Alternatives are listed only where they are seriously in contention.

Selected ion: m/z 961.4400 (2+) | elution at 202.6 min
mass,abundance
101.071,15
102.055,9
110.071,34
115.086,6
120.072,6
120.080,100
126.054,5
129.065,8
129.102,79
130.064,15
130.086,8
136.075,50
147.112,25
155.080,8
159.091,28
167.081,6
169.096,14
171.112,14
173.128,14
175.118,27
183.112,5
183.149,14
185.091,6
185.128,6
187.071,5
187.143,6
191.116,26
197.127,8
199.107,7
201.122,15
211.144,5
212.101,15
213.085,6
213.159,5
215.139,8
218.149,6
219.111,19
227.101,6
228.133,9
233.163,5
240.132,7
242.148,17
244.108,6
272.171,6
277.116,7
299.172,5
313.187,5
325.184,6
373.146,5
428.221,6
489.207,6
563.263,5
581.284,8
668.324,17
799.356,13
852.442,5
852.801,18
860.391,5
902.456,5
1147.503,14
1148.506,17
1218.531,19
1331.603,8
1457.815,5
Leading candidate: AFEGWLAGYQMSFDTAK - secure
Mods: none
Formula: C89H124N20O26S
Calculated monoisotopic mass: 1920.8716 Da
Precursor mass error: -3.2 ppm
Explained intensity: 57%
Bond coverage: 9 of 16
Protein match: Non-selective voltage-gated ion channel VDAC3 (VDAC3, Q9Y277)
Position in protein: 145-161
Organism: Homo sapiens
Fragment ions:
ion	m/z
F immonium	120.080
y1-H2O	129.102
Y immonium	136.075
W immonium	159.091
a2	191.116
y1	147.112
b2	219.111
y11	1218.531
int(LAG)	242.148
y10+i	1148.506
y6	668.324
Q immonium	101.071
y2-NH3	201.122
y10	1147.503
y7	799.356
E immonium	102.055
y1-NH3	130.086
y12	1331.603
y5	581.284
y2	218.149
int(EGW)	373.146

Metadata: Sample: Homo sapiens. Which fragmentation method? HCD.